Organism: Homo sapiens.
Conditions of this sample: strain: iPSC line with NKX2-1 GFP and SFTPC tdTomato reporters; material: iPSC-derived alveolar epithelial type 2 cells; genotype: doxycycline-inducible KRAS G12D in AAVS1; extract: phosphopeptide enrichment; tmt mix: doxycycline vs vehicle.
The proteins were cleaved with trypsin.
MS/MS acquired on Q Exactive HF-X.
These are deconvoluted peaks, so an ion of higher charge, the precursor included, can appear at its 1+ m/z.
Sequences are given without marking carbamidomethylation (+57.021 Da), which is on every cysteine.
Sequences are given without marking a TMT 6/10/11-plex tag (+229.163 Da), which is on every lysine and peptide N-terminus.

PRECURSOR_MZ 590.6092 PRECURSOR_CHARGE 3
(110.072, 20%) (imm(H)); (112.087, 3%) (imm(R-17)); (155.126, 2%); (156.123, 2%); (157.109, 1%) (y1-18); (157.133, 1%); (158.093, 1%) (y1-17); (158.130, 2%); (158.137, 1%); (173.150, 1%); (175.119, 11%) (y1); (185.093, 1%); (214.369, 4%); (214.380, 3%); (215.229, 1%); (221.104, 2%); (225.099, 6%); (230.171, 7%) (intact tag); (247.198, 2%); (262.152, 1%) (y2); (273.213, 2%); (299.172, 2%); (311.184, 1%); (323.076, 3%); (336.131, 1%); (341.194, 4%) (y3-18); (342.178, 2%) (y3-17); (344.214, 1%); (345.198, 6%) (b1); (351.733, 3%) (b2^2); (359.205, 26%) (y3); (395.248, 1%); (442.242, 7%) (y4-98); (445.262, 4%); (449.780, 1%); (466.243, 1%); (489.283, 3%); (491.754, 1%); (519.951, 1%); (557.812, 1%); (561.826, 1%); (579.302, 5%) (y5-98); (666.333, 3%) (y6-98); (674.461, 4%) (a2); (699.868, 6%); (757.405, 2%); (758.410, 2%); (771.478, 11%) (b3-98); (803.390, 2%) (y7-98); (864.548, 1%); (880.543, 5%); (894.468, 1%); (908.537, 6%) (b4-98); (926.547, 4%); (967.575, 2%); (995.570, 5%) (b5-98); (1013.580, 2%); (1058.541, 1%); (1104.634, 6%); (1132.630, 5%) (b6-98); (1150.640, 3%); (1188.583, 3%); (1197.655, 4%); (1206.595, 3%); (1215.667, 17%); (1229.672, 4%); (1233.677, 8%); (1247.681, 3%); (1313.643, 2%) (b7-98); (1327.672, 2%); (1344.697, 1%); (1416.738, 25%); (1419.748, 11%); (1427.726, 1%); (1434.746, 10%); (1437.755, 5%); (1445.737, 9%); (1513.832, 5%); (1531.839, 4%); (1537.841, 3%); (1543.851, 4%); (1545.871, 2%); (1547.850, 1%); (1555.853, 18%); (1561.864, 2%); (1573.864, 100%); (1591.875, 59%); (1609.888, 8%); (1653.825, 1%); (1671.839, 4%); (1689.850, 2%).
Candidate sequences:
1. DKS(+79.97)HSHT(+79.97)PSR, probability 75%
2. DKSHS(+79.97)HT(+79.97)PSR, probability 25%
The fragments leave the site open.
Source protein: Serine/arginine repetitive matrix protein 2 (SRRM2, Q9UQ35); Protein positions: 470-479; Taxon: Homo sapiens; Precursor neutral mass: 1768.806 Da